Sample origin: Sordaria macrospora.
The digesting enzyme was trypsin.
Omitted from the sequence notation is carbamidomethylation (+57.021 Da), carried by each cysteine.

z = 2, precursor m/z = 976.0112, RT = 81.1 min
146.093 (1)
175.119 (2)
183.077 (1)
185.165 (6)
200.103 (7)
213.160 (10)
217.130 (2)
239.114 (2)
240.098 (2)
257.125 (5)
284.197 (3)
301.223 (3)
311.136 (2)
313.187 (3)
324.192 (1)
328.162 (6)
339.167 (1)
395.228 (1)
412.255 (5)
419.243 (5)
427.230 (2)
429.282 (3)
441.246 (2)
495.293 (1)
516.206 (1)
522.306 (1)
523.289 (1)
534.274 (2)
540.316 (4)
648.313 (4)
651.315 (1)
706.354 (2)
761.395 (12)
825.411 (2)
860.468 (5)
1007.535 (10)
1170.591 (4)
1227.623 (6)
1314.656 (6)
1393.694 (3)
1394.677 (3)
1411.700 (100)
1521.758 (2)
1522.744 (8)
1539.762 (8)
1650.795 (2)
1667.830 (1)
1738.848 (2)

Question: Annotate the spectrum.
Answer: 175.119: y_1 +R | 419.243: y_3 +ML | 534.274: y_4 +D | 648.313: y_5 +N | 761.395: y_6 +L | 860.468: y_7 +V | 1007.535: y_8 +F | 1170.591: y_9 +Y | 1227.623: y_10 +G | 1314.656: y_11 +S | 1411.700: y_12 +P | 706.354: y_12++ | 1539.762: y_13 +Q | 1667.830: y_14 +Q | 1738.848: y_15 +A | 213.160: b_2 +VL | 284.197: b_3 +A | 412.255: b_4 +Q | 540.316: b_5 +Q | 1393.694: y_12-H2O | 1394.677: y_12-NH3 | 1521.758: y_13-H2O | 1522.744: y_13-NH3 | 1650.795: y_14-NH3 | 825.411: y_14-H2O++ | 395.228: b_4-NH3 | 522.306: b_5-H2O | 523.289: b_5-NH3 | 185.165: a_2 | 200.103: int AQ | 257.125: int QQ | 313.187: int LAQ | 328.162: int AQQ | 441.246: int LAQQ | 651.315: int PSGYFV

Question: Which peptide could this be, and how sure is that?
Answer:
1. VLAQQPSGYFVLNDMLR | 99%

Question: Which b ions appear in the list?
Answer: b2, b3, b4 and b5.

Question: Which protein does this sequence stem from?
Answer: Uncharacterized protein (SMACR_01977, A0A8S8ZPR4), residues 141 to 157.